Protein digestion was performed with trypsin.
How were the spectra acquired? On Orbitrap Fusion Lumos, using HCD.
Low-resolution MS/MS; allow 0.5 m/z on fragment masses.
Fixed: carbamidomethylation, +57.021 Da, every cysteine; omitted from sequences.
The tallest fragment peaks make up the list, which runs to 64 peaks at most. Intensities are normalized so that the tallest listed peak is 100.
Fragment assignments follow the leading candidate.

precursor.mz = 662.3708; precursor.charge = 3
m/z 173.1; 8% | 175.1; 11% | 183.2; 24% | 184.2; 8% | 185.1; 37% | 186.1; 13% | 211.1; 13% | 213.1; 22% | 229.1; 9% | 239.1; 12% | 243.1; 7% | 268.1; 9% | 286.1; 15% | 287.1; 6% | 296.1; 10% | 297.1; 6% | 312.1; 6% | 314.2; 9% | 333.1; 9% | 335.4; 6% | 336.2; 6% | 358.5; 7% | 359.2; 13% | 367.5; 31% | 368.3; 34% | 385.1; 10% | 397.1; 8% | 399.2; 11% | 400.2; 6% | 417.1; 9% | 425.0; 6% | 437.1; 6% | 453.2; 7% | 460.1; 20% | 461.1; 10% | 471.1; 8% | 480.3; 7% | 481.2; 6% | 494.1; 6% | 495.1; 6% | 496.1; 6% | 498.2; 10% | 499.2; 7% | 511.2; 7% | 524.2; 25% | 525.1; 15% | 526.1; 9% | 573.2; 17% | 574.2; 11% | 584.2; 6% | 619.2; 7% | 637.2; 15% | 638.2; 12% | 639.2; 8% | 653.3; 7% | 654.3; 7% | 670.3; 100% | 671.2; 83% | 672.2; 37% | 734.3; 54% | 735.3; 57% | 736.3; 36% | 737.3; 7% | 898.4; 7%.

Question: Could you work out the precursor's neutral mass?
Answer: First m/z − 1.00728, then × 3: 1984.091 Da.

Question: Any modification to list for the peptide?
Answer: Yes, oxidation on M17.

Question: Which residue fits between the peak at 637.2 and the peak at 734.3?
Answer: Difference 97.1, in line with proline (P) (residue mass 97.1).

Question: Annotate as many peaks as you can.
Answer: 175.1 y1 +R, 524.2 y4 +TM(ox)T, 637.2 y5 +L, 734.3 y6 +P, 213.1 b2 +VL, 314.2 b3 +T, 385.1 b4 +A, 498.2 b5 +L, 619.2 y5-H2O, 735.3 y14-H2O 2+, 296.1 b3-H2O, 480.3 b5-H2O, 185.1 a2, 286.1 a3

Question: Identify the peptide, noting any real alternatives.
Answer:
* VLTALLNANNGGLPLTM(ox)TR [0.99]

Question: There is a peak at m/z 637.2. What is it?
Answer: The signal at m/z 637.2 corresponds to y5, namely the last 5 residues (LTMTR), charge 1+.

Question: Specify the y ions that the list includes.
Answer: y1, y4, y5 and y6.

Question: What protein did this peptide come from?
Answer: Conserved structural protein (ORF84, F1D1A6, Vibrio phage), residues 371 to 389.

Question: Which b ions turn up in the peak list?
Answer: b2, b3, b4 and b5.